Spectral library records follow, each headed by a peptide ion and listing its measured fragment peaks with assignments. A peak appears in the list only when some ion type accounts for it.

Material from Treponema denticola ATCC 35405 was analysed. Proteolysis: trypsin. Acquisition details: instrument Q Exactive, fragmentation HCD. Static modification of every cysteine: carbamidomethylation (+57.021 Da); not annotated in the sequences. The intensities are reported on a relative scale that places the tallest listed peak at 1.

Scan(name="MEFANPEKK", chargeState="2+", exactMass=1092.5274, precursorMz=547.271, productMz=np.array([120.081,129.102,130.087,147.113,186.087,191.118,199.108,212.104,219.113,227.103,233.096,240.135,257.198,258.145,261.091,275.208,333.155,337.188,341.147,355.198,386.241,404.251,408.159,417.233,469.243,483.295,501.304,597.338,598.322,615.346,686.384,833.451,944.478,962.498]), abundance=np.array([0.50,0.75,0.19,0.30,0.09,0.10,0.09,0.12,0.12,0.41,1.00,0.14,0.10,0.04,0.70,0.44,0.14,0.07,0.10,0.47,0.06,0.07,0.09,0.05,0.05,0.06,0.74,0.02,0.09,0.20,0.26,0.50,0.04,0.20]), ion=["imm(F)","y1-H2O","y1-NH3","y1","int. AN","int. FA-CO","int. PE-CO","int. NP","int. FA","int. PE","a2","int. EK-H2O","y2-H2O","int. EK","b2","y2","int. FAN","int. PEK-H2O","int. NPE","int. PEK","y3-H2O","y3","b3","y7 2+","int. NPEK","y4-H2O","y4","y5-H2O","y5-NH3","y5","y6","y7","y8-H2O","y8"])
P(correct): 99%

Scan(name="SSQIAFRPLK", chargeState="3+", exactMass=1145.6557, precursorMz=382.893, productMz=np.array([120.081,129.102,130.086,147.077,147.113,175.072,260.197,357.251,366.232,375.214,513.353,660.420,731.456,844.541]), abundance=np.array([1.00,0.45,0.23,0.11,0.33,0.03,0.03,0.05,0.03,0.05,0.03,0.07,0.18,0.04]), ion=["imm(F)","y1-H2O","y1-NH3","a2","y1","b2","y2","y3","y6 2+","int. AFR","y4","y5","y6","y7"])
P(correct): 99%

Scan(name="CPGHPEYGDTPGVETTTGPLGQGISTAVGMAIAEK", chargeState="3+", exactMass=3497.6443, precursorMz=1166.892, productMz=np.array([127.087,129.103,130.087,136.076,147.113,155.082,173.093,183.149,185.128,186.088,199.108,201.087,211.144,227.103,243.110,254.150,256.129,258.145,260.105,268.166,276.156,325.187,347.193,355.198,383.193,396.225,424.176,452.171,453.246,460.277,484.240,531.317,634.755,662.358,678.264,719.378,818.450,841.325,889.488,990.531,1013.377,1077.562,1096.412,1114.425,1247.669,1268.501,1367.569,1432.752,1496.611]), abundance=np.array([0.26,0.56,0.28,0.34,0.56,0.81,0.16,0.50,0.15,0.16,0.15,0.15,0.28,0.26,0.16,0.41,0.22,0.41,0.19,0.35,0.30,0.15,0.96,0.17,0.54,0.25,0.45,0.92,0.25,0.51,0.18,0.61,0.24,0.19,0.18,1.00,0.41,0.22,0.27,0.22,0.40,0.68,0.27,0.58,0.41,0.16,0.24,0.27,0.15]), ion=["int. PG-CO","y1-H2O","y1-NH3","imm(Y)","y1","int. PG","int. TA","int. PL-CO","int. AI","int. GQ","int. TP","int. AE","int. PL","int. PE","int. GQG","int. PGV","int. TPG","y2-H2O","int. GMA","int. GPL","y2","int. GPLG","y3","int. TPGV","int. PGVE","int. PLGQ","a4","b4","int. PLGQG","y4","int. PGVET","y5","b12 2+","y6","b6","y7","y8","b7","y9","y10","b9","y11","b10-H2O","b10","y13","b12","b13","y15","b14"])
P(correct): 99%

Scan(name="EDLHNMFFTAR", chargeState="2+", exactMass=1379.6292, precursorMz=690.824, productMz=np.array([120.081,155.082,158.093,173.092,175.119,217.082,223.156,227.066,229.130,245.077,246.092,246.157,251.150,252.110,330.179,347.205,365.194,393.159,467.227,494.274,495.219,503.735,512.246,591.247,641.342,772.382,869.393,886.425,1023.484]), abundance=np.array([0.58,0.08,0.15,0.07,0.57,0.10,0.10,0.13,0.07,0.24,0.07,0.07,0.21,0.22,0.09,0.10,0.06,0.12,0.11,0.19,0.09,0.09,0.20,0.09,0.31,0.46,0.15,1.00,0.19]), ion=["imm(F)","int. TA-H2O","y1-NH3","int. TA","y1","a2","int. LH-CO","b2-H2O","y2-NH3","b2","int. NM","y2","int. LH","int. HN","y3-NH3","y3","int. LHN","int. NMF","a4","y4","b4","y8-NH3 2+","y8 2+","b5-H2O","y5","y6","y7-NH3","y7","y8"])
P(correct): 99%